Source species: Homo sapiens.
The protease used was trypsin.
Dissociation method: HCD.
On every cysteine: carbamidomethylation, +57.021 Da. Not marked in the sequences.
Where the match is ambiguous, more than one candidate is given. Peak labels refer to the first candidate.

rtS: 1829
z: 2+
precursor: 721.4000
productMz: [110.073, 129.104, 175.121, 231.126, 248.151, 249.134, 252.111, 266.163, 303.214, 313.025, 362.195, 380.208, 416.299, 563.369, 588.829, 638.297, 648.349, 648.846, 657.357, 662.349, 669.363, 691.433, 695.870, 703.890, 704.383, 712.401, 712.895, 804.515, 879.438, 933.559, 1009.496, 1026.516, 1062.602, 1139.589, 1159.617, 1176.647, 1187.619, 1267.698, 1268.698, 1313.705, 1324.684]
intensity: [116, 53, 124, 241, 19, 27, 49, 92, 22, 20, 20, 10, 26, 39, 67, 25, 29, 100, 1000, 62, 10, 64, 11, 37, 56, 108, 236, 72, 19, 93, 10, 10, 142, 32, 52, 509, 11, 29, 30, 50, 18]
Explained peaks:
* 110.073 = H immonium
* 175.121 = y1
* 248.151 = b2-H2O
* 249.134 = b2-NH3
* 252.111 = HN internal
* 266.163 = b2
* 303.214 = y2
* 362.195 = b3-H2O
* 380.208 = b3
* 416.299 = y3
* 563.369 = y4
* 588.829 = y9 2+
* 638.297 = b5
* 648.349 = y10-H2O 2+
* 648.846 = y10-NH3 2+
* 657.357 = y10 2+
* 691.433 = y5
* 712.401 = p-H2O 2+
* 712.895 = p-NH3 2+
* 804.515 = y6
* 879.438 = b7
* 933.559 = y7
* 1026.516 = b8
* 1062.602 = y8
* 1139.589 = b9
* 1159.617 = y9-NH3
* 1176.647 = y9
* 1267.698 = b10
* 1268.698 = b10 iso1
* 1313.705 = y10
ID: KHNEEIQFLKR
Estimated probability: 90%
Modified residues: none
Calculated monoisotopic mass: 1440.7837 Da
Error: +1.2 ppm
Explained intensity: 86%
Protein match: Axonemal dynein light intermediate polypeptide 1 (DNALI1, O14645)
Residues: 231-241
Species: Homo sapiens
Residues whose order the peaks leave open: none